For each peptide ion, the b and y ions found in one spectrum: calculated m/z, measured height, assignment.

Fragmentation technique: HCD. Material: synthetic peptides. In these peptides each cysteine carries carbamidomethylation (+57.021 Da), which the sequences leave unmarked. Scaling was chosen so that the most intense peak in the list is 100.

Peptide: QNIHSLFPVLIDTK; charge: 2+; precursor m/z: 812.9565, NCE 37
(147.113, 35%) "y1"
(243.109, 57%) "b2"
(248.160, 100%) "y2"
(356.193, 18%) "b3"
(363.187, 37%) "y3"
(420.722, 4%) "b7²⁺"
(469.248, 9%) "b8²⁺"
(476.271, 13%) "y4"
(493.252, 11%) "b4"
(580.284, 13%) "b5"
(589.356, 24%) "y5"
(635.364, 4%) "y11²⁺"
(688.424, 3%) "y6"
(693.368, 13%) "b6"
(785.477, 37%) "y7"
(840.436, 28%) "b7"
(932.545, 12%) "y8"
(937.489, 2%) "b8"
(1036.557, 9%) "b9"
(1045.629, 5%) "y9"
(1132.661, 21%) "y10"
(1149.641, 4%) "b10"
(1269.720, 8%) "y11"

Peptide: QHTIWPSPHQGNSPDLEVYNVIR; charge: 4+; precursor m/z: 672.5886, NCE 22
(175.119, 8%) "y1"
(266.125, 3%) "b2"
(288.203, 12%) "y2"
(332.692, 12%) "y5²⁺"
(333.672, 1%) "b5²⁺"
(367.172, 1%) "b3"
(382.227, 17%) "y6²⁺"
(387.271, 9%) "y3"
(425.714, 3%) "b7²⁺"
(446.748, 3%) "y7²⁺"
(480.257, 3%) "b4"
(490.901, 1%) "b13³⁺"
(501.314, 35%) "y4"
(503.290, 5%) "y8²⁺"
(542.770, 1%) "b9²⁺"
(561.594, 5%) "b15³⁺"
(599.289, 8%) "b16³⁺"
(606.799, 1%) "b10²⁺"
(609.330, 5%) "y10²⁺"
(642.303, 21%) "b17³⁺"
(652.846, 1%) "y11²⁺"
(664.378, 100%) "y5"
(666.336, 11%) "b5"
(675.326, 9%) "b18³⁺"
(692.331, 4%) "b12²⁺"
(729.680, 1%) "b19³⁺"
(735.847, 16%) "b13²⁺"
(763.446, 44%) "y6"
(767.694, 1%) "b20³⁺"
(800.717, 3%) "b21³⁺"
(841.887, 55%) "b15²⁺"
(850.421, 1%) "b7"
(892.489, 21%) "y7"
(898.429, 22%) "b16²⁺"
(962.950, 49%) "b17²⁺"
(1005.573, 2%) "y8"
(1012.485, 11%) "b18²⁺"
(1094.016, 1%) "b19²⁺"
(1120.600, 1%) "y9"
(1151.038, 1%) "b20²⁺"

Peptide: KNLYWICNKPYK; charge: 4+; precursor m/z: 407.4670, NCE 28
(147.113, 12%) "y1"
(243.145, 3%) "b2"
(308.165, 1%) "y7³⁺"
(310.176, 6%) "y2"
(325.187, 1%) "y5²⁺"
(353.190, 1%) "b5²⁺"
(356.229, 10%) "b3"
(405.202, 13%) "y6²⁺"
(407.229, 100%) "y3"
(461.744, 11%) "y7²⁺"
(462.241, 5%) "y10³⁺"
(519.293, 5%) "b4"
(535.324, 2%) "y4"
(554.784, 5%) "y8²⁺"
(636.316, 1%) "y9²⁺"
(649.367, 3%) "y5"
(705.372, 2%) "b5"
(809.397, 8%) "y6"
(922.482, 1%) "y7"

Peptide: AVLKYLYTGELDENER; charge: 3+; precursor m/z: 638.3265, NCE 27
(171.113, 18%) "b2"
(175.119, 7%) "y1"
(284.197, 3%) "b3"
(304.162, 3%) "y2"
(331.641, 1%) "y5²⁺"
(388.183, 15%) "y6²⁺"
(418.204, 14%) "y3"
(476.779, 4%) "b8²⁺"
(505.289, 1%) "b9²⁺"
(531.739, 5%) "y9²⁺"
(547.247, 31%) "y4"
(569.811, 1%) "b10²⁺"
(575.355, 6%) "b5"
(613.270, 2%) "y10²⁺"
(662.274, 100%) "y5"
(688.439, 27%) "b6"
(748.388, 4%) "b13²⁺"
(775.358, 59%) "y6"
(815.391, 4%) "y13²⁺"
(851.503, 24%) "b7"
(871.933, 20%) "y14²⁺"
(904.401, 16%) "y7"
(952.550, 9%) "b8"
(961.422, 38%) "y8"
(1009.572, 10%) "b9"
(1062.470, 14%) "y9"
(1138.614, 26%) "b10"
(1225.533, 4%) "y10"
(1501.681, 1%) "y12"

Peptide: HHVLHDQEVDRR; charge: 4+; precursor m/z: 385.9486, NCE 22
(138.066, 3%) "b2²⁺"
(166.114, 47%) "y2²⁺"
(175.119, 6%) "y1"
(244.142, 2%) "b4²⁺"
(273.161, 18%) "y4²⁺"
(275.125, 19%) "b2"
(312.672, 21%) "b5²⁺"
(331.220, 9%) "y2"
(337.683, 2%) "y5²⁺"
(352.172, 45%) "y8³⁺"
(370.185, 17%) "b6²⁺"
(374.194, 26%) "b3"
(389.867, 11%) "y9³⁺"
(401.712, 36%) "y6²⁺"
(422.890, 22%) "y10³⁺"
(456.225, 3%) "b11³⁺"
(459.225, 88%) "y7²⁺"
(468.576, 100%) "y11³⁺"
(487.278, 20%) "b4"
(498.736, 17%) "b8²⁺"
(527.755, 63%) "y8²⁺"
(584.297, 21%) "y9²⁺"
(605.784, 21%) "b10²⁺"
(633.831, 6%) "y10²⁺"

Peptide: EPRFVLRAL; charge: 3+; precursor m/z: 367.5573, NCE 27
(132.102, 2%) "y1"
(203.139, 1%) "y2"
(236.666, 2%) "y4²⁺"
(286.200, 1%) "y5²⁺"
(359.240, 24%) "y3"
(383.204, 1%) "b3"
(437.785, 1%) "y7²⁺"
(472.324, 100%) "y4"
(486.311, 7%) "y8²⁺"
(530.272, 1%) "b4"
(571.393, 9%) "y5"
(629.341, 1%) "b5"
(718.461, 1%) "y6"